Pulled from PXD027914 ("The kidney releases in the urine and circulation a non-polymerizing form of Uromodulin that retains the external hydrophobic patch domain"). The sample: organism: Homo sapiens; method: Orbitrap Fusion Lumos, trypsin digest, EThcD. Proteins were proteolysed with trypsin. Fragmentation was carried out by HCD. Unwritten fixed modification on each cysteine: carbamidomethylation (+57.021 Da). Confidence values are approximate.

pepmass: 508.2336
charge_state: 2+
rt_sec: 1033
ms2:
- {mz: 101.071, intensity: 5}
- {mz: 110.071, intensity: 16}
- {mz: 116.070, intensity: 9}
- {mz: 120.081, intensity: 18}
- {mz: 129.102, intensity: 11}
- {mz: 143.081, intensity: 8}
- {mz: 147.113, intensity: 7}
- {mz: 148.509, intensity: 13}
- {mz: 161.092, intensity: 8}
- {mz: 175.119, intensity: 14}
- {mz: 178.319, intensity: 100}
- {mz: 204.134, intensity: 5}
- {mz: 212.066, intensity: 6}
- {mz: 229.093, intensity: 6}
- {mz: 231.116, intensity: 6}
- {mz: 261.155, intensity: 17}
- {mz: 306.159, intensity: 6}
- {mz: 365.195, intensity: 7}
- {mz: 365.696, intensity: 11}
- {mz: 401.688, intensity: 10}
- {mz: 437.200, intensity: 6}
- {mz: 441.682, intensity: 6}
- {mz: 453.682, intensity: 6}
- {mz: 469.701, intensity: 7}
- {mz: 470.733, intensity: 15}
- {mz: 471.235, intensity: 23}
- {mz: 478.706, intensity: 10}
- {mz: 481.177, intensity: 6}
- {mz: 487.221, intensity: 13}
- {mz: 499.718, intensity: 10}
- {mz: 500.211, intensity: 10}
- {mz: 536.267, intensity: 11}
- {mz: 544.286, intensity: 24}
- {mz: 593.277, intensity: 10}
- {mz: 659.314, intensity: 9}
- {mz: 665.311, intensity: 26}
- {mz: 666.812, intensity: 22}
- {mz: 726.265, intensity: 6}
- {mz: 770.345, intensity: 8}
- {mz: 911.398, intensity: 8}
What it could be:
#1 NNQDPWGGK (confidence 0.99)
Formula: C43H62N14O15; Calculated monoisotopic mass: 1014.4519 Da; Precursor mass error: +0.7 ppm; Explained intensity: 21%; Cleavage: one end was not made by the enzyme
Identified fragments: 101.07 (immonium Q), 129.10 (y1-H2O), 147.11 (y1), 204.13 (y2), 212.07 (b2-NH3), 229.09 (b2), 261.16 (y3), 499.72 (parent-NH3 2+), 544.29 (y5), 659.31 (y6), 770.35 (y7-NH3)